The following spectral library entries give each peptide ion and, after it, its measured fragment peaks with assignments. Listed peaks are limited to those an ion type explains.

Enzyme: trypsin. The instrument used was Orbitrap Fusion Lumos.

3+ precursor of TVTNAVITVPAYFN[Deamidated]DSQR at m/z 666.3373
169.097  27 internal-PA
173.128  32 a_2
175.119  32 y_1
201.123  22 b_2
215.138  18 internal-IT
332.161  14 internal-PAY
390.210  30 y_3
469.242  19 b_5-H2O
487.251  20 b_5
505.235  70 y_4
568.309  15 b_6-H2O
586.321  19 b_6
620.263  78 y_5
767.334  61 y_6
930.394  70 y_7
1001.433  49 y_8
1098.475  100 y_9
How sure: 99%